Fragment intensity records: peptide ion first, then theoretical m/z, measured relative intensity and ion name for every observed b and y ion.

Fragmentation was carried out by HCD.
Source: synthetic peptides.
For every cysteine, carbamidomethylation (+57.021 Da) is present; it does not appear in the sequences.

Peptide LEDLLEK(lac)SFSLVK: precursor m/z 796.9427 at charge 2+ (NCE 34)
147.113 <24> y1, 243.134 <36> b2,
246.181 <15> y2, 358.161 <100> b3,
446.297 <18> y4, 471.245 <19> b4,
593.366 <9> y5, 680.398 <29> y6,
880.514 <22> y7, 1009.556 <60> y8,
1122.641 <47> y9, 1235.725 <7> y10,
1350.751 <20> y11

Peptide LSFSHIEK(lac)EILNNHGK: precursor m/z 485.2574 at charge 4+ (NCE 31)
147.113 <42> y1, 201.123 <85> b2,
204.134 <20> y2, 285.143 <11> y5^2,
341.193 <27> y3, 341.685 <14> y6^2,
398.227 <29> y7^2, 407.708 <19> b7^2,
455.236 <13> y4, 456.249 <19> y11^3,
457.250 <20> b11^3, 462.749 <9> y8^2,
501.935 <11> y12^3, 530.946 <13> y13^3,
562.807 <18> y9^2, 569.279 <98> y5,
572.283 <38> b5, 572.288 <38> b9^2,
579.969 <19> y14^3, 608.979 <59> y15^3,
628.830 <5> b10^2, 682.363 <100> y6,
683.870 <9> y11^2, 685.367 <6> b6,
752.399 <28> y12^2, 795.447 <34> y7,
795.915 <29> y13^2, 799.415 <2> b13^2,
814.409 <39> b7, 924.490 <13> y8,
1124.606 <6> y9, 1143.568 <10> b9,
1253.648 <3> y10, 1256.652 <4> b10

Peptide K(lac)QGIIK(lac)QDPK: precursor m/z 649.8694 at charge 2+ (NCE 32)
147.113 <47> y1, 244.166 <100> y2,
329.182 <47> b2, 359.193 <13> y3,
386.203 <39> b3, 400.729 <2> y6^2,
487.251 <12> y4, 499.287 <26> b4,
549.811 <2> y9^2, 612.372 <7> b5,
687.367 <36> y5, 800.451 <31> y6,
812.488 <4> b6, 913.535 <15> y7,
940.546 <1> b7, 970.557 <78> y8,
1055.573 <20> b8, 1098.615 <13> y9

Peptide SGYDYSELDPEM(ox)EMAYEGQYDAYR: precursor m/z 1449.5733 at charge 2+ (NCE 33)
175.119 <49> y1, 409.219 <50> y3,
423.151 <100> b4, 872.390 <97> y7,
1235.533 <53> y10

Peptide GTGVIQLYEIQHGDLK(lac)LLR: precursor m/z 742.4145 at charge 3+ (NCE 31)
159.076 <59> b2, 175.119 <88> y1,
216.098 <66> b3, 315.166 <96> b4,
401.287 <30> y3, 428.250 <28> b5,
512.301 <20> y8^2, 556.309 <17> b6,
576.330 <30> y9^2, 601.403 <14> y4,
632.872 <19> y10^2, 697.394 <44> y11^2,
714.487 <36> y5, 778.925 <100> y12^2,
829.514 <15> y6, 835.467 <66> y13^2,
886.536 <93> y7, 899.497 <77> y14^2,
956.039 <58> y15^2, 1005.573 <11> y16^2,
1023.595 <60> y8, 1026.062 <7> b18^2,
1034.083 <2> y17^2, 1151.653 <53> y9,
1264.737 <30> y10, 1393.780 <15> y11,
1556.843 <10> y12, 1797.986 <3> y14

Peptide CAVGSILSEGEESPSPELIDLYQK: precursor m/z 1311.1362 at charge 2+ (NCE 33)
147.113 <19> y1, 275.171 <23> y2,
438.235 <35> y3, 551.319 <21> y4,
666.346 <92> y5, 779.430 <16> y6,
892.514 <17> y7, 1118.609 <47> y9,
1302.694 <100> y11, 1389.726 <41> y12,
1518.769 <19> y13, 1704.833 <24> y15

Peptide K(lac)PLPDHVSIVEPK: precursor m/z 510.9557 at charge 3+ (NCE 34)
147.113 <14> y1, 187.108 <1> y3^2,
244.166 <100> y2, 298.176 <12> b2,
312.174 <1> b5^2, 373.208 <5> y3,
380.703 <30> b6^2, 411.260 <35> b3,
430.237 <8> b7^2, 454.764 <11> y8^2,
472.277 <8> y4, 473.753 <21> b8^2,
512.277 <4> y9^2, 530.295 <5> b9^2,
560.803 <40> y10^2, 579.830 <1> b10^2,
585.361 <6> y5, 617.346 <9> y11^2,
623.340 <36> b5, 644.351 <1> b11^2,
665.872 <7> y12^2, 672.393 <47> y6,
760.399 <23> b6, 771.461 <14> y7,
859.467 <4> b7, 908.520 <6> y8,
946.499 <5> b8, 1023.547 <4> y9,
1059.583 <4> b9, 1120.600 <19> y10,
1158.652 <2> b10

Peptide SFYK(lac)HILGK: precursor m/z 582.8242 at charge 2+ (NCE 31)
147.113 <80> y1, 204.134 <100> y2,
235.108 <65> b2, 317.218 <60> y3,
384.242 <24> y6^2, 398.171 <13> b3,
430.302 <11> y4, 465.774 <80> y7^2,
481.261 <21> b7^2, 539.308 <76> y8^2,
567.361 <63> y5, 735.346 <39> b5,
767.477 <26> y6, 848.430 <17> b6,
930.541 <41> y7, 961.514 <13> b7

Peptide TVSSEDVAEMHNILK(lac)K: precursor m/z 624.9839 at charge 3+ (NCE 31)
147.113 <38> y1, 201.123 <100> b2,
288.155 <9> b3, 347.229 <37> y2,
460.313 <20> y3, 478.273 <15> y7^2,
573.397 <5> y4, 578.313 <32> y9^2,
627.847 <5> y10^2, 685.361 <14> y11^2,
687.440 <6> y5, 707.319 <18> b13^2,
749.882 <33> y12^2, 763.861 <5> b14^2,
793.398 <29> y13^2, 824.499 <11> y6,
836.914 <41> y14^2, 886.448 <20> y15^2,
918.405 <8> b9, 955.539 <10> y7,
1049.446 <4> b10, 1084.582 <6> y8,
1155.619 <34> y9, 1254.688 <9> y10

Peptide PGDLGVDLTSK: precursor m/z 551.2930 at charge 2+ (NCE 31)
147.113 <66> y1, 155.081 <16> b2,
234.145 <34> y2, 270.108 <82> b3,
335.193 <17> y3, 383.193 <21> b4,
440.214 <10> b5, 448.277 <24> y4,
474.256 <50> y9^2, 539.282 <6> b6,
563.304 <17> y5, 654.309 <5> b7,
662.372 <20> y6, 719.393 <60> y7,
767.393 <1> b8, 832.477 <20> y8,
868.441 <22> b9, 947.504 <39> y9,
1004.526 <100> y10

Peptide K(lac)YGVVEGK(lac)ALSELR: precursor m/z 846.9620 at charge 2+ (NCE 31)
175.119 <56> y1, 288.203 <15> y2,
364.187 <57> b2, 417.246 <10> y3,
421.208 <100> b3, 504.278 <27> y4,
520.277 <37> b4, 587.327 <4> y10^2,
617.362 <14> y5, 619.345 <1> b5,
688.399 <27> y6, 703.364 <6> b12^2,
748.388 <6> b6, 888.515 <9> y7,
945.536 <63> y8, 1074.579 <73> y9,
1173.647 <81> y10, 1272.716 <6> y11,
1329.737 <67> y12, 1492.801 <19> y13

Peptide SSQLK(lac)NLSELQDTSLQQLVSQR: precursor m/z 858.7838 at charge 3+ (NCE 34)
175.119 <27> y1, 303.130 <10> b3,
303.178 <7> y2, 390.210 <58> y3,
416.214 <12> b4, 489.278 <26> y4,
602.362 <22> y5, 616.330 <10> b5,
730.373 <2> b6, 730.421 <23> y6,
843.457 <14> b7, 858.479 <100> y7,
858.936 <8> b15^2, 971.563 <16> y8,
1058.595 <25> y9, 1159.643 <14> y10,
1274.670 <23> y11, 1402.729 <6> y12

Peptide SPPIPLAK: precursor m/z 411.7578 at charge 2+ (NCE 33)
147.113 <15> y1, 185.092 <16> b2,
218.150 <21> y2, 282.145 <3> b3,
319.715 <3> y6^2, 331.234 <5> y3,
368.242 <10> y7^2, 395.229 <1> b4,
428.287 <100> y4, 541.371 <6> y5,
638.424 <32> y6, 735.476 <1> y7

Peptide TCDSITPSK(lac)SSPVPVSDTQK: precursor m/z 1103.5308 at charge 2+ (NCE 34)
147.113 <7> y1, 376.219 <10> y3,
578.278 <17> y5, 774.399 <100> y7,
970.520 <32> y9, 1057.552 <21> y10,
1144.584 <19> y11, 1344.701 <6> y12,
1528.785 <58> y14, 1629.833 <10> y15